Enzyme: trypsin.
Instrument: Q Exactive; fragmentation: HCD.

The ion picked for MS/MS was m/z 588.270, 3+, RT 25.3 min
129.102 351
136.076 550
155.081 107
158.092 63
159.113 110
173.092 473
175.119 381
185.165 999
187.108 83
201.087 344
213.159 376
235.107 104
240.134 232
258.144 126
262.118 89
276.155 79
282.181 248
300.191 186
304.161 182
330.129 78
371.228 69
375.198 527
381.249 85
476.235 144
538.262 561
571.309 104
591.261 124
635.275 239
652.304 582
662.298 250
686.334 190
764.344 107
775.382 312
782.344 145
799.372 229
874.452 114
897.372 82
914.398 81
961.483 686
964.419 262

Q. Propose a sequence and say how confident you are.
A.
#1 AEEKLDYDFNYAER - very strong

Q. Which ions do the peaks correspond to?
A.
175.119 → y1
304.161 → y2
375.198 → y3
538.262 → y4
652.304 → y5
799.372 → y6
914.398 → y7
201.087 → b2
330.129 → b3
571.309 → b5
686.334 → b6
964.419 → b8
158.092 → y1-NH3
635.275 → y5-NH3
782.344 → y6-NH3
897.372 → y7-NH3
173.092 → a2
235.107 → int(YA)
240.134 → int(EK-H2O)
258.144 → int(EK)
262.118 → int(FN)
371.228 → int(EKL)
136.076 → imm. Y

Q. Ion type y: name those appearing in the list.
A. y1, y2, y3, y4, y5, y6 and y7.

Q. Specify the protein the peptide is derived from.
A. Oligopeptidase F (pepF, C7G7P1), residues 67 to 80.